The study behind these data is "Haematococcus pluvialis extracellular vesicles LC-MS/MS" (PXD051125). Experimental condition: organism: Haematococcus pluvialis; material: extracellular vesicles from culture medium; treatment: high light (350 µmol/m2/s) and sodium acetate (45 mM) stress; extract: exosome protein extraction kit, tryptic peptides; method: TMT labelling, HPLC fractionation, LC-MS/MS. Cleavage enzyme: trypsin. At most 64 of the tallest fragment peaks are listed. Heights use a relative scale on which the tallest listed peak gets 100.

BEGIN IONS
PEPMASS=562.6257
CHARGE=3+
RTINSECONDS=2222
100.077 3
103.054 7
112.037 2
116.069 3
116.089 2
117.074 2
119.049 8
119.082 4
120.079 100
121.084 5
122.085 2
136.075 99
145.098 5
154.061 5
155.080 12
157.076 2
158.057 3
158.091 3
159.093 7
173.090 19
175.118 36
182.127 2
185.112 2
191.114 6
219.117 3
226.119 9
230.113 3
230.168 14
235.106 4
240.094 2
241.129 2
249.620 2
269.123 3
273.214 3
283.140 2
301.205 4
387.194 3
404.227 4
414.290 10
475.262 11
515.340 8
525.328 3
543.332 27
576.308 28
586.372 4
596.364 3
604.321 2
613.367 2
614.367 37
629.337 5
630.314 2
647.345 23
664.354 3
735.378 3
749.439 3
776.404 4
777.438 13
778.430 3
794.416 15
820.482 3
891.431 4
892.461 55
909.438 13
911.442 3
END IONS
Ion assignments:
  175.118 y1
  404.227 y3
  475.262 y4
  576.308 y5
  647.345 y6
  794.416 y7
  909.438 y8
  301.205 b1
  414.290 b2
  543.332 b3
  614.367 b4
  777.438 b5
  892.461 b6
  158.091 y1-NH3
  387.194 y3-NH3
  629.337 y6-H2O
  630.314 y6-NH3
  776.404 y7-H2O
  891.431 y8-H2O
  525.328 b3-H2O
  596.364 b4-H2O
  273.214 a1
  515.340 a3
  586.372 a4
  749.439 a5
  145.098 internal AT-CO
  155.080 internal AT-H2O
  173.090 internal AT
  230.113 internal TQ
  235.106 internal AY
  120.079 Imm-F
  136.075 Imm-Y
  230.168 tag ion
  121.084 Imm-F 13C
Peptide call: [TMT6plex]-ALEAYDFATATQR [very high]
Modified residues: a TMT 6/10/11-plex tag on the N-terminus
Error: -4.2 ppm
Cleavages seen: 11 of 12
Precursor neutral mass: 1684.855 Da
Order not shown by the fragments: T11-Q12